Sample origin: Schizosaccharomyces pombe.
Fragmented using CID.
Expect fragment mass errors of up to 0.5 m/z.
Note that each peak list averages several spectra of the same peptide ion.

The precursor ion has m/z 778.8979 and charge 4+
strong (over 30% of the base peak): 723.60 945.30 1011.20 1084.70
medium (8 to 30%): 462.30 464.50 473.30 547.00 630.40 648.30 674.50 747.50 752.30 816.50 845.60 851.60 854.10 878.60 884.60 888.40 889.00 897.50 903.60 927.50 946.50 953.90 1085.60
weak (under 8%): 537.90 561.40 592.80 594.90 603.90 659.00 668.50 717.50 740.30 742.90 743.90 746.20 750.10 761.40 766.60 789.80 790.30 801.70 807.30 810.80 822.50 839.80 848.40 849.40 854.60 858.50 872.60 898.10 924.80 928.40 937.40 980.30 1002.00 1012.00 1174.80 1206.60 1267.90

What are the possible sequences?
{"LASDSLLHDHNIYVQSINFPTVSVGTER": "99%"}

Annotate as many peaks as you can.
462.30 = y4; 561.40 = y5; 648.30 = y6; 747.50 = y7; 848.40 = y8; 473.30 = y9²⁺; 547.00 = y10²⁺; 1206.60 = y11; 854.10 = b15²⁺; 897.50 = b16²⁺; 953.90 = b17²⁺; 1011.20 = b18²⁺; 674.50 = b18³⁺; 1084.70 = b19²⁺; 723.60 = b19³⁺; 851.60 = b23³⁺; 884.60 = b24³⁺; 927.50 = y9-H2O; 888.40 = b16-H2O²⁺; 903.60 = b25³⁺ or y24-H2O³⁺; 945.30 = y9 or b17-H2O²⁺; 849.40 = y8+i; 928.40 = y9-H2O+i

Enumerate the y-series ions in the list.
y4, y5, y6, y7, y8, y9, y10 and y11.

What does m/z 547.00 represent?
m/z 547.00, ion y10²⁺, the last 10 residues (FPTVSVGTER), charge 2+.

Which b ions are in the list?
b15, b16, b17, b18, b19, b23 and b24.

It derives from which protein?
5-aminolevulinate synthase, mitochondrial (hem1, O14092), residues 472 to 499.